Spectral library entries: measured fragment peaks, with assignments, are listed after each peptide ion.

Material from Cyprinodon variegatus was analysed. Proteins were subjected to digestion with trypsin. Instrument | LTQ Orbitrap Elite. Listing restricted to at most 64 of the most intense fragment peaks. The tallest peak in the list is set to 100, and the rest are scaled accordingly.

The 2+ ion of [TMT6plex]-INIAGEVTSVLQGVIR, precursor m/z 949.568
230.170 100.0 [tag ion]
255.249 74.7
253.242 59.5
315.260 51.0 [a1]
457.297 50.5 [b2]
251.248 38.8
255.261 38.5
1743.988 33.7
1328.739 30.2
343.254 29.1 [b1]
261.269 28.5
1742.998 26.6
827.482 26.5 [b6]
257.255 25.0
175.119 23.9 [y1]
257.269 21.7
1555.866 19.5 [y15]
641.419 17.2 [b4]
1706.773 14.5
1749.103 14.4
1690.397 13.6
186.154 13.4
1786.905 13.0
542.385 12.9 [a3]
271.178 12.9 [y2-NH3]
1226.503 12.1
1375.035 11.4
942.817 11.1
1542.938 11.0
1390.245 10.8
1509.600 10.8
1338.315 10.6
972.570 10.4
1269.433 10.3
1297.584 10.3
968.624 10.2
1117.791 9.9
1129.505 9.7
676.870 9.5
839.391 9.4
584.144 9.1
807.323 8.8
871.535 8.3 [y8]
825.864 8.2
398.243 8.1 [internal-VLQG]
727.598 8.0
672.152 8.0
619.973 7.9
624.066 7.8
382.607 7.8
227.590 7.6
577.225 7.4
649.215 7.4
466.325 7.3
349.726 7.2
415.142 7.1
372.486 7.1
647.458 7.1
668.726 7.1
503.137 7.0
243.184 7.0
509.965 7.0
296.676 7.0
443.137 7.0
Confidence in the match: 0.99